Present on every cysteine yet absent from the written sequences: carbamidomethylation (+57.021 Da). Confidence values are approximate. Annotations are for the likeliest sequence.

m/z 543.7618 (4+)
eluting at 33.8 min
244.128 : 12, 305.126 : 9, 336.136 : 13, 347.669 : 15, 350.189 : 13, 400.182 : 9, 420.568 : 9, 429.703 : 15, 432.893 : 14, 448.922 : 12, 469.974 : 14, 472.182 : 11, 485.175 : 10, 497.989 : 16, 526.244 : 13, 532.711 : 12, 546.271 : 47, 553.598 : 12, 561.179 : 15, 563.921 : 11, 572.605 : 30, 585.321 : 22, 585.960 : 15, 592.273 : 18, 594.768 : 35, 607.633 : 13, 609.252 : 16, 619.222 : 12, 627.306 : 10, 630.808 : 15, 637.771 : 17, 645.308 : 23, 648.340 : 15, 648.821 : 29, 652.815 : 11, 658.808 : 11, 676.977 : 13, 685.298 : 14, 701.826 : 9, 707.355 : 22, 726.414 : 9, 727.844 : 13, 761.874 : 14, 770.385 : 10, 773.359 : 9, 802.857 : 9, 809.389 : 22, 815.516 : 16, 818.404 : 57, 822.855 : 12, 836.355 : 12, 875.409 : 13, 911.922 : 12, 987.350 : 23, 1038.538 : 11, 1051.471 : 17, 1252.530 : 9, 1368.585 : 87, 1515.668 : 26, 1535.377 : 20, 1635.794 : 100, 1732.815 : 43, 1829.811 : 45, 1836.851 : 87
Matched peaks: 1635.794 y14 | 1836.851 y16 | 818.404 y14^2 | 1732.815 y15-NH3 | 809.389 y14-H2O^2 | 585.321 y5 | 637.771 b11^2 | 648.340 y11^2 | 875.409 y15^2 | 400.182 internal-TSNP
What it could be:
1. FSTSNPQDMHESILHVMAK 90%
Calculated mass: 2171.0140 Da
Precursor error: +1.9 ppm
Bond coverage: 6 of 18
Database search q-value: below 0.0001
Protein match: tRNA-2-methylthio-N(6)-dimethylallyladenosine synthase (miaB, A5FIU2)
Residues: 270-288
Observed mass: 2171.018 Da
Residues the ladder does not order: F1-T3, P6-D8, M9-E11, S12-L14, H15-K19

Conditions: Organism(s): Flavobacterium johnsoniae. The digest was prepared with trypsin. The instrument in this experiment was timsTOF Pro.